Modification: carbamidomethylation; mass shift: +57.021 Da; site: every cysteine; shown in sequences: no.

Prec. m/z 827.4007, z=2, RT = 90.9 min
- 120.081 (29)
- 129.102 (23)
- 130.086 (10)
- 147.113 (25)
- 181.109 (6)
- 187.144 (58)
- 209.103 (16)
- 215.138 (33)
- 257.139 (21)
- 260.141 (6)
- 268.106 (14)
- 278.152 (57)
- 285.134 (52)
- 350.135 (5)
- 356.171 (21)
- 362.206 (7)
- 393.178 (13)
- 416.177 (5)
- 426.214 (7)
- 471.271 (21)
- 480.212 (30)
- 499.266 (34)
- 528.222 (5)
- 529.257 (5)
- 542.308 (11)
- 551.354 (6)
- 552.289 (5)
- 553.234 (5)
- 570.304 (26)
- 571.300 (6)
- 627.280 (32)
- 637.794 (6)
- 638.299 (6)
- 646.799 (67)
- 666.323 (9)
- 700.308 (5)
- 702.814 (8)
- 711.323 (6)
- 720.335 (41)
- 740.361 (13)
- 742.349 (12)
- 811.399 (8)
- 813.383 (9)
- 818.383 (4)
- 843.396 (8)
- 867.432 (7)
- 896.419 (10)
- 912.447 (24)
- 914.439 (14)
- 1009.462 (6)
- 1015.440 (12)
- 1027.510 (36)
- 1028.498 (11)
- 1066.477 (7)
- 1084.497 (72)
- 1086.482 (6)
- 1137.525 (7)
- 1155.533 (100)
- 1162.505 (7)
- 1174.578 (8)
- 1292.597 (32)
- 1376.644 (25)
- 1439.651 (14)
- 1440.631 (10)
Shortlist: {"TIFHAGDTALFSDMK": "near certain"}
Formula: C74H112N18O23S; Calculated monoisotopic mass: 1652.7868 Da; Error: +0.0 ppm; Bond coverage: 12 of 14; Protein's organism: Bacillus atrophaeus
Assignments: 147.11 [y1], 278.15 [y2], 393.18 [y3], 480.21 [y4], 627.28 [y5], 740.36 [y6], 811.40 [y7], 912.45 [y8], 1084.50 [y10], 1155.53 [y11], 1292.60 [y12], 646.80 [y12++], 1439.65 [y13], 720.34 [y13++], 215.14 [b2], 362.21 [b3], 499.27 [b4], 570.30 [b5], 742.35 [b7], 843.40 [b8], 914.44 [b9], 1027.51 [b10], 1174.58 [b11], 1376.64 [b13], 129.10 [y1-H2O], 130.09 [y1-NH3], 260.14 [y2-H2O], 1009.46 [y9-H2O], 1066.48 [y10-H2O], 1137.53 [y11-H2O], 637.79 [y12-H2O++], 711.32 [y13-H2O++], 552.29 [b5-H2O], 896.42 [b9-H2O], 187.14 [a2], 471.27 [a4], 542.31 [a5], 181.11 [int(HA-CO)], 209.10 [int(HA)], 257.14 [int(FH-CO)], 285.13 [int(FH)], 350.14 [int(FSD)], 356.17 [int(FHA)], 120.08 [F immonium], 638.30 [y12-H2O++ isotope]

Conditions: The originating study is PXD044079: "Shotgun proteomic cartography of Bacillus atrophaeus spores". The origin of the sample is Bacillus atrophaeus ATCC 9372. Recorded for this sample: strain: ATCC 9372; material: spores; extract: SDS-PAGE single band, trypsin digest. Proteolytic enzyme: trypsin. Instrument of acquisition: Q Exactive HF.